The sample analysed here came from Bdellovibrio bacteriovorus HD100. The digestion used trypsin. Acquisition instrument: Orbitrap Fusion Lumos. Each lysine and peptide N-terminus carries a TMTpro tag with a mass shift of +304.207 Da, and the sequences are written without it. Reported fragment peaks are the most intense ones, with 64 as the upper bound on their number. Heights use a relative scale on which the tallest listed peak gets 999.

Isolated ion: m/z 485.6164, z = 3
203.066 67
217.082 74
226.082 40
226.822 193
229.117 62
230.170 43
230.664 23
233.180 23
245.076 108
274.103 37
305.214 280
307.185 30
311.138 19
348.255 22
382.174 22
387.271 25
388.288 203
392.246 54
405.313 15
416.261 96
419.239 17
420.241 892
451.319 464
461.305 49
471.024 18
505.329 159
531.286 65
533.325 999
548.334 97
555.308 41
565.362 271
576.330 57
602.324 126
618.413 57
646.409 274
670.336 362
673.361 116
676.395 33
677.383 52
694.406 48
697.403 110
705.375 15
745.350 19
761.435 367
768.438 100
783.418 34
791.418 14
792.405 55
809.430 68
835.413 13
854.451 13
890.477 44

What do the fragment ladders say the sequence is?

Taking the precursor at m/z 485.6164 with its charge of 3+, we get a neutral mass of 1453.827 Da.

Reading the y ions from the C-terminus, with water plus a proton (19.018) as the start:
y1 451.319: +432.301 = K(+304.21)
y2 565.362: +114.043 = N
y3 694.406: +129.044 = E
y4 809.430: +115.024 = D
MH+ minus the last y ion: 645.40 = an unread stretch

In the b series, reading runs from the N-terminus and begins at a proton (1.007):
b1 420.241: +419.234 = D with the terminal +304.21
b2 533.325: +113.084 = L/I
b3 646.409: +113.084 = L/I
b4 761.435: +115.026 = D
b5 890.477: +129.042 = E
Last b -> MH+ - H2O (whole peptide): 546.35 = a gap that fits K(+304.21) + N (order open)

Peptide: DLLDENK | calculated mass: 1453.827 Da. The masses do not tell L from I, so that choice is not read from the ladders.

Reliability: confident
Fragment matches: {"217.082": "int. DE-CO", "229.117": "int. LD", "245.076": "int. DE", "305.214": "intact tag", "392.246": "a1+", "420.241": "b1+", "451.319": "y1+", "505.329": "a2+", "533.325": "b2+", "548.334": "y2-NH3+", "565.362": "y2+", "618.413": "a3+", "646.409": "b3+", "676.395": "y3-H2O+", "677.383": "y3-NH3+", "694.406": "y3+", "761.435": "b4+", "791.418": "y4-H2O+", "792.405": "y4-NH3+", "809.430": "y4+", "890.477": "b5+"}